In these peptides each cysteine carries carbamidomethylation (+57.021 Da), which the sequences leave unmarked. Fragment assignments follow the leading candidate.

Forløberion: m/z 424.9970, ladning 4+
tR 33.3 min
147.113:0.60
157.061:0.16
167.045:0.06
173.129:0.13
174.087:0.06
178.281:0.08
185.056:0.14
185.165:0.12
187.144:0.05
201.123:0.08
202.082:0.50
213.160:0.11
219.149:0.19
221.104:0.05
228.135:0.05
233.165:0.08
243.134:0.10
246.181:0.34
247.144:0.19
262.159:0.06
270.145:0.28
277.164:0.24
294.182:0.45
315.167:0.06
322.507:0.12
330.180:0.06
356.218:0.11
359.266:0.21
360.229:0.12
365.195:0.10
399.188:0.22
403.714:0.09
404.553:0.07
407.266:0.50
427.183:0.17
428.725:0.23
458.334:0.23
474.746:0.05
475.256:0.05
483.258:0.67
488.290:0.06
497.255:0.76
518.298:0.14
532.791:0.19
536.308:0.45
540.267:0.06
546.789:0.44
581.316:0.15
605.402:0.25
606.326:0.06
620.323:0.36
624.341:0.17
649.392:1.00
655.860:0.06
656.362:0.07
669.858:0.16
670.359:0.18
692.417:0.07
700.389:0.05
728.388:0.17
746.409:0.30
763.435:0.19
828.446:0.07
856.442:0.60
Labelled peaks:
147.113: y1 +K
246.181: y2 +V
359.266: y3 +I
458.334: y4 +V
605.402: y5 +F
201.123: b2 +SI
581.316: b5 +RSH
728.388: b6 +F
856.442: b7 +Q
428.725: b7²⁺
497.255: b8²⁺ +H
546.789: b9²⁺ +V
620.323: b10²⁺ +F
669.858: b11²⁺ +V
173.129: a2
700.389: a6
828.446: a7
360.229: FVI internal
365.195: QHV internal
670.359: b11²⁺+i
Candidates:
  SIRSHFQHVFVIVK: 99%
Modifications: none; Monoisotopic mass: 1695.9573 Da; Intensity explained: 40%; Bond coverage: 10 of 13; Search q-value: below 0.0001; Protein match: Signal-induced proliferation-associated 1-like protein 2 (SIPA1L2, Q9P2F8); Residues: 723-736; Protein's organism: Homo sapiens; Measured neutral mass: 1695.959 Da; Order not fixed by the main ion series: S1-I2, R3-H5
Probably co-isolated: SNLELFK/2 at m/z 425.74, with b2 202.082, y2 294.182, b3 315.167, y3 407.266, y4 536.308, y5 649.392, y6 763.435

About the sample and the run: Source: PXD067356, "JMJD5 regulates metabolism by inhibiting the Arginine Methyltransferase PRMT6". Organisms in this study: Homo sapiens and Mus musculus. Sample conditions: genotype: JMJD5 catalytically dead mutant. The protease here was trypsin. MS/MS on Orbitrap Fusion Lumos, fragmentation by HCD.